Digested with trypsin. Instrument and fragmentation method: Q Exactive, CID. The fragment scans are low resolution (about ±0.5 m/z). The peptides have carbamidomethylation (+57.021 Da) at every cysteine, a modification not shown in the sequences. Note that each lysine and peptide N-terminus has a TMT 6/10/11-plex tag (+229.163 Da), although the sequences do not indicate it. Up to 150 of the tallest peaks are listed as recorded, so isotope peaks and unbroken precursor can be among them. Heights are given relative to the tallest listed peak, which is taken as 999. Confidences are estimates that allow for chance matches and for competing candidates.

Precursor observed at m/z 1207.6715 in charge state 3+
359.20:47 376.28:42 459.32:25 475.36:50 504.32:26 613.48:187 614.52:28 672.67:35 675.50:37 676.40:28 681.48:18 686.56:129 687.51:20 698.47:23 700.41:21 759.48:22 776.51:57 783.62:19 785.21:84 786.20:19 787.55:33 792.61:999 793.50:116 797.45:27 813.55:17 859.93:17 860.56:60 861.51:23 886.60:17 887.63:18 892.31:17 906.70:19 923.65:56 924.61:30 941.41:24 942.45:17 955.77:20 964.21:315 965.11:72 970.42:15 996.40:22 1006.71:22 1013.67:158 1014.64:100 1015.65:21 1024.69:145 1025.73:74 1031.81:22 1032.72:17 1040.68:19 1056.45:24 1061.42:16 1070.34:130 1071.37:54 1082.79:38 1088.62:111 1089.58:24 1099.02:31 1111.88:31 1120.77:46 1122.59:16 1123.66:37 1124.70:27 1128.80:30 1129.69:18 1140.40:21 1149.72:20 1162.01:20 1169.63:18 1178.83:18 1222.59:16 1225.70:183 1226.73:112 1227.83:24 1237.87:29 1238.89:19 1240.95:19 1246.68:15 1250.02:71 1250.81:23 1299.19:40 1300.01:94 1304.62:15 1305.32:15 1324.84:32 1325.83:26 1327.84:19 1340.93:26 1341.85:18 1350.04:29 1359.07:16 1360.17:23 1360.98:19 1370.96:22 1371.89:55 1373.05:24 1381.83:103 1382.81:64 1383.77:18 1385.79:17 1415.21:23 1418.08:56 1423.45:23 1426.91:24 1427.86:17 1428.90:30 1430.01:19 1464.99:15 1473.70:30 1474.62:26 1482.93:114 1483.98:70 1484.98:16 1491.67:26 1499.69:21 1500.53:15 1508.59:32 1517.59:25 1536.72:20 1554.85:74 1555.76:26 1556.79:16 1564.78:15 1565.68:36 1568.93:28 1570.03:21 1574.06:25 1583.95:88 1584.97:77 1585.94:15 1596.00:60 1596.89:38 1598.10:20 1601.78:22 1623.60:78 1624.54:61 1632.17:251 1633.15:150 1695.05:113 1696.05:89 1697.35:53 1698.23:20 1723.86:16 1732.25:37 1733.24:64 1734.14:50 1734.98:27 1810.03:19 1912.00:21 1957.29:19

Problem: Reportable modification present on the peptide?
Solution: No, none.

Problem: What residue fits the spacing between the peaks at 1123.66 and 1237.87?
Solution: A residue mass of 114.04, that of asparagine (N), matches the observed gap of 114.21.

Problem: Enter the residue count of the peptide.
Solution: 27 residues.

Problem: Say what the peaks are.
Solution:
mz,ion
376.28,y_1+
475.36,y_2+
675.50,y_4+
776.51,y_5+
923.65,y_6+
1024.69,y_7+
1123.66,y_8+
1237.87,y_9+
1324.84,y_10+
1381.83,y_11+
1482.93,y_12+
1596.00,y_13+
1695.05,y_14+
1810.03,y_15+
1632.17,y_26++
1088.62,y_26+++
359.20,b_1+
787.55,b_5+
1371.89,b_8+
686.56,b_8++
1583.95,b_10+
792.61,b_10++
964.21,b_13++
1013.67,b_14++
1070.34,b_15++
1120.77,b_16++
1423.45,b_22++
1574.06,b_25++
1006.71,y_7-H2O+
924.61,y_6+ isotope
1025.73,y_7+ isotope
1124.70,y_8+ isotope
1238.89,y_9+ isotope
1325.83,y_10+ isotope
1373.05,b_8+ isotope
1382.81,y_11+ isotope
1483.98,y_12+ isotope
1584.97,b_10+ isotope
1596.89,y_13+ isotope
1696.05,y_14+ isotope

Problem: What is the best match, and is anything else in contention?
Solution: EPPSFVQKPDPMDVLTGSNVTFTSIVK (very high)

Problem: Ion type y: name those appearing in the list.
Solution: y1, y2, y4, y5, y6, y7, y8, y9, y10, y11, y12, y13, y14, y15 and y26.

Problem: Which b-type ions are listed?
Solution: b1, b5, b8, b10, b13, b14, b15, b16, b22 and b25.

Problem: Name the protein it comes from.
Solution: Titin (Ttn, A2ASS6), residues 8661 to 8687.